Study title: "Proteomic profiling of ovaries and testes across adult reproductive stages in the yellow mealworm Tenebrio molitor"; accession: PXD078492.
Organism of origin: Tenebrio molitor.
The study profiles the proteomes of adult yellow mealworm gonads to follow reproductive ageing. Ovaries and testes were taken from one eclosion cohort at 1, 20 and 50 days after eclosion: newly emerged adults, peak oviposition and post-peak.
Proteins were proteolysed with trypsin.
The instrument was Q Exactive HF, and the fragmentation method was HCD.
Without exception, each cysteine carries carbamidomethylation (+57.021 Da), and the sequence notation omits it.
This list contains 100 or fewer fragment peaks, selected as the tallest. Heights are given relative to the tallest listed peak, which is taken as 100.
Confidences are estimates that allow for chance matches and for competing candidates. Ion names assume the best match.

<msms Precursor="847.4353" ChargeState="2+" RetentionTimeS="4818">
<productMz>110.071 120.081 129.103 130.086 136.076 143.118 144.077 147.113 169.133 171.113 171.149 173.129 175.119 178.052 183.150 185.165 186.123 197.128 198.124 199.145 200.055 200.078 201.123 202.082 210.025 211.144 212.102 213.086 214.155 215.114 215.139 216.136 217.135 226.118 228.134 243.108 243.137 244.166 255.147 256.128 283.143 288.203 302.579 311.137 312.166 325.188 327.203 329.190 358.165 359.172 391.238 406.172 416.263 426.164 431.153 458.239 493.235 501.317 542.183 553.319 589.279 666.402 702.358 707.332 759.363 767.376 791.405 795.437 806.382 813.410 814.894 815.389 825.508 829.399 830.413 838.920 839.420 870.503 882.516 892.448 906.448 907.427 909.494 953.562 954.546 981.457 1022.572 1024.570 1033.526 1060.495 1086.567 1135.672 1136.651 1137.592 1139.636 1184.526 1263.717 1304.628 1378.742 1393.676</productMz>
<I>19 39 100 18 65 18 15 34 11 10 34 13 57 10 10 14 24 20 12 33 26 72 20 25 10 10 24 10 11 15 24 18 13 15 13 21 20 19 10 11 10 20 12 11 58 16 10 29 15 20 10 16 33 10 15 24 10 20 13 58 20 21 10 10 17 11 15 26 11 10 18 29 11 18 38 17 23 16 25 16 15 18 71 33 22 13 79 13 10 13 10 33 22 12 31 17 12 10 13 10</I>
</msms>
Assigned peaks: {"175.12": "y1", "288.20": "y2", "416.26": "y3", "553.32": "y4", "666.40": "y5", "795.44": "y6", "909.49": "y7", "1022.57": "y8", "1135.67": "y9", "1263.72": "y10", "1378.74": "y11", "202.08": "b2", "431.15": "b4", "542.18": "b5-NH3", "767.38": "b7-H2O", "838.92": "parent-NH3++", "110.07": "imm H", "839.42": "parent-NH3++ iso1"}
Peptide call: NSNDQLLNEIHQLR - 99%
PTMs: none; Monoisotopic mass: 1692.8543 Da; Share of listed intensity explained: 25%; Cleavages seen: 12 of 13; Measured neutral mass: 1692.856 Da; Order not shown by the fragments: N1-S2